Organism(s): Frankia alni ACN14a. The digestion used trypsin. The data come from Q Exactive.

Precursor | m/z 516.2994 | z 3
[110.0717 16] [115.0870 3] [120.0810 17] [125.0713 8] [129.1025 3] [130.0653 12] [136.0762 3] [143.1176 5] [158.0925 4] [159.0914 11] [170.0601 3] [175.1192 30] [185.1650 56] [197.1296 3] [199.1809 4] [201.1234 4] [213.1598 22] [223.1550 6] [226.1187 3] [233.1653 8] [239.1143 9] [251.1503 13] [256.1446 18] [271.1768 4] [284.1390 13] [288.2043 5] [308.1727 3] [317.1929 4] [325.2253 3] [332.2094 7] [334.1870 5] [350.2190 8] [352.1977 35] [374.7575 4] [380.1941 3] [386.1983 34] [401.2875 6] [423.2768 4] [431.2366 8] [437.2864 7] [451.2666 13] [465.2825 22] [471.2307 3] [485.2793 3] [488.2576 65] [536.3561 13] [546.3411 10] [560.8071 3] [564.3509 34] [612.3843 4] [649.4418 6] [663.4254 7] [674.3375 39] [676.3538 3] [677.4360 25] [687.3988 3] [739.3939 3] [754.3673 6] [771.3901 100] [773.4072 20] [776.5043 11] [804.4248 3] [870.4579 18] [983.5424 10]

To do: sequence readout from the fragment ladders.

Precursor at m/z 516.2994 and 3+, hence neutral mass 1545.876 Da.

y series (read from the C-terminus; start 19.018, water plus a proton):
y1 175.1192: +156.1014 = R
y3 317.1929: +142.0737 = a gap consistent with A + A
y4 431.2366: +114.0437 = N
y5 488.2576: +57.0210 = G
y6 674.3375: +186.0799 = W
y7 771.3901: +97.0526 = P
y8 870.4579: +99.0678 = V
y9 983.5424: +113.0845 = L/I
MH+ minus the last y ion: 563.34 = residues left unassigned

b ions read from the N-terminal end; the starting point is a proton (1.007):
b2 213.1598: +212.1525 = tentatively L/I + V, order unknown
b 564.3509: +351.1911 = residues left unassigned
b 677.4360: +113.0851 = L/I
b 776.5043: +99.0683 = V

Result: [gap 212.1525][gap 351.1911]LVPWGN[gap 142.0737]R, incomplete where a mass is shown. Read L as L or I.

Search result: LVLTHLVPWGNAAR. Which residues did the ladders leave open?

LV weighs 212.152, for the gap of 212.1525.
LTH weighs 351.191, for the gap of 351.1911.
AA weighs 142.074, for the gap of 142.0737.
Its calculated mass is 1545.878 Da, and the precursor gives 1545.876.

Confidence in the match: 99%
Marked peaks: imm H (110.0717), y1-NH3 (158.0925), imm W (159.0914), y1 (175.1192), a2 (185.1650), VP internal (197.1296), b2 (213.1598), HL-CO internal (223.1550), TH internal (239.1143), HL internal (251.1503), PW-CO internal (256.1446), PW internal (284.1390), y3 (317.1929), LTH-H2O internal (334.1870), HLV internal (350.2190), LTH internal (352.1977), y7++ (386.1983), y4 (431.2366), b8++ (437.2864), VLTH internal (451.2666), LTHL internal (465.2825), y5-NH3 (471.2307), y5 (488.2576), a5 (536.3561), b5-H2O (546.3411), y10++ (560.8071), b5 (564.3509), a6 (649.4418), y6 (674.3375), b6 (677.4360), y7-NH3 (754.3673), y7 (771.3901), b7 (776.5043), y8 (870.4579), y9 (983.5424)